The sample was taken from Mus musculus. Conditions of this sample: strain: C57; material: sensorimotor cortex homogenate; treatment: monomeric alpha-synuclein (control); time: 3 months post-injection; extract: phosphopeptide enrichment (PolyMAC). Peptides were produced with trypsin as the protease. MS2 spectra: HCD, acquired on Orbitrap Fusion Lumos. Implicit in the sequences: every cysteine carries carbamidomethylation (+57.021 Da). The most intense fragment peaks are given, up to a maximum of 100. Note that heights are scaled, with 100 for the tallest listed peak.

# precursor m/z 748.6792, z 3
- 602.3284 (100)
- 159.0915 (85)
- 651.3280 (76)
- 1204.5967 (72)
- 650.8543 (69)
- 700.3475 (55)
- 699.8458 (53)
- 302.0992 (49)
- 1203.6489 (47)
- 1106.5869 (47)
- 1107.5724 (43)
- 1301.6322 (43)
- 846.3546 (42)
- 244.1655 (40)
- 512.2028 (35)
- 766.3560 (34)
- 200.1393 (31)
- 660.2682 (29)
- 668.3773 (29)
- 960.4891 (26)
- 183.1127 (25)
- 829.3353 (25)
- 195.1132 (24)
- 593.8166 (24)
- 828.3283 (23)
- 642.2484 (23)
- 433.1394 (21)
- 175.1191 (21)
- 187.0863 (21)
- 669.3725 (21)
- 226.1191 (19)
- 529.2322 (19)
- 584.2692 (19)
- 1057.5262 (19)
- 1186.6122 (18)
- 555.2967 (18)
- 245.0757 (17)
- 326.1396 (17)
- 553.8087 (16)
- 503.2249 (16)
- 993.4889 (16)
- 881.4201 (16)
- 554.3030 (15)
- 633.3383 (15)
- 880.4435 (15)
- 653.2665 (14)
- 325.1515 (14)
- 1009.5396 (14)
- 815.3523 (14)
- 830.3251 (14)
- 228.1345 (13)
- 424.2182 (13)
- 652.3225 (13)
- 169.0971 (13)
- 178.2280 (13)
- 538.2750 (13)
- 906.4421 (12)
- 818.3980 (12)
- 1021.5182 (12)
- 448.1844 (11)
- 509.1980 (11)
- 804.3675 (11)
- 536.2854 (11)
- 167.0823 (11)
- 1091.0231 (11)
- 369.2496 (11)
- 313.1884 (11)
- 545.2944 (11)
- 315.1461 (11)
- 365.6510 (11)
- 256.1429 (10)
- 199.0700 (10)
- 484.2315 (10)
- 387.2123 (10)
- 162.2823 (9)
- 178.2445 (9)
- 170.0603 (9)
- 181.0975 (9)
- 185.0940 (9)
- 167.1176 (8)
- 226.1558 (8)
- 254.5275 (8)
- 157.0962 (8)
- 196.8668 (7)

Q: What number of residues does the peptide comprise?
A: 19 amino acid residues.

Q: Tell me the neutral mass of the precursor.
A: The neutral mass is 2243.016 Da, from (m/z − 1.00728) × 3.

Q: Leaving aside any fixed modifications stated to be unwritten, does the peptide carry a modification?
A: Yes, record phosphorylation on S17.

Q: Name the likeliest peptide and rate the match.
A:
1. QVDEGMWPPPNNLLNQS[+79.9663]PK	confident

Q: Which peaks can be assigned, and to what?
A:
m/z 157.0962: y3-H3PO4++
m/z 159.0915: immonium W
m/z 167.1176: internal PP-CO
m/z 195.1132: internal PP
m/z 200.1393: a2
m/z 226.1558: y2-H2O
m/z 228.1345: b2
m/z 244.1655: y2
m/z 302.0992: internal DEG
m/z 313.1884: y3-H3PO4
m/z 325.1515: b3-H2O
m/z 326.1396: b3-NH3
m/z 433.1394: internal DEGM
m/z 512.2028: b5-NH3
m/z 529.2322: b5
m/z 536.2854: internal PPNNL
m/z 553.8087: y10-H3PO4++
m/z 555.2967: y5-H3PO4
m/z 602.3284: y11-H3PO4++
m/z 633.3383: internal PPPNNL
m/z 642.2484: b6-H2O
m/z 650.8543: y12-H3PO4++
m/z 651.3280: y11++
m/z 653.2665: y5
m/z 660.2682: b6
m/z 668.3773: y6-H3PO4
m/z 699.8458: y12++
m/z 700.3475: y12++ isotope
m/z 766.3560: y6
m/z 828.3283: b7-H2O
m/z 829.3353: b7-NH3
m/z 846.3546: b7
m/z 993.4889: y8
m/z 1009.5396: y9-H3PO4
m/z 1106.5869: y10-H3PO4
m/z 1203.6489: y11-H3PO4
m/z 1204.5967: y10
m/z 1301.6322: y11

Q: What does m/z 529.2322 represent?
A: The peak at m/z 529.2322 comes from b5, that is, the first 5 residues (QVDEG), charge 1+.

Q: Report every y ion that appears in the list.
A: y2, y5, y6, y8, y10, y11 and y12.

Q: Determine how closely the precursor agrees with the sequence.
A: The deviation from the calculated m/z of 748.6767 is +3.4 ppm.